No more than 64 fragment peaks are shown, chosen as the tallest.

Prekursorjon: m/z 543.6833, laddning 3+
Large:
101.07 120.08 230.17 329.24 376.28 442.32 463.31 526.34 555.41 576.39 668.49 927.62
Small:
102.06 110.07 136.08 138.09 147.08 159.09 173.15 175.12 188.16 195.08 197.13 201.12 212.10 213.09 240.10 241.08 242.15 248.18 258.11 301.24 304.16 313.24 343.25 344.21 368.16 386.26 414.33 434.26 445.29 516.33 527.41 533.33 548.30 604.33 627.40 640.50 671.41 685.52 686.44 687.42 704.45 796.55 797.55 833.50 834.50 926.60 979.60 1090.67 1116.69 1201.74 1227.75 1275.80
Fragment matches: b3 (555.41), tag ion (230.17), b2 (442.32), y2 (463.31), b4 (668.49), y1 (376.28), y3 (576.39), b1 (329.24), immonium Q (101.07), int QE-18 (240.10), immonium E (102.06), a1 (301.24), int QE (258.11), y4-17 (687.42), y4-17^2+ (344.21), b5 (796.55), y4 (704.45), a3 (527.41), a2 (414.33), int IQ (242.15), int LS (201.12), a4 (640.50), y4-18 (686.44), y5 (833.50)
Candidate peptides:
- [TMT6plex]-VILIQEQLSK[TMT6plex] - 99%
Mods: a TMT 6/10/11-plex tag on the N-terminus and a TMT 6/10/11-plex tag on K10
Elemental formula: C69[13C]8H135N15[15N]2O20
Monoisotopic mass: 1628.0278 Da
Precursor mass error: +0.1 ppm
Matched intensity: 72%
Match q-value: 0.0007
From protein: DNA-directed RNA polymerase III subunit RPC2 (POLR3B, Q9NW08)
Position in protein: 177-186
Species: Homo sapiens
Precursor neutral mass: 1628.028 Da
Order taken from the database: none

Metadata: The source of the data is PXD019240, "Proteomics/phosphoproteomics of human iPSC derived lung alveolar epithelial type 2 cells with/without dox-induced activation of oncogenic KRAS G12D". Source species: Homo sapiens. Experimental condition: strain: iPSC line with NKX2-1 GFP and SFTPC tdTomato reporters; material: iPSC-derived alveolar epithelial type 2 cells; genotype: doxycycline-inducible KRAS G12D in AAVS1; extract: whole proteome; tmt mix: doxycycline vs vehicle. Proteins were subjected to digestion with trypsin. Acquired on Q Exactive HF-X. The peak lists were processed by MaxQuant, which moves fragments of known charge to their 1+ m/z.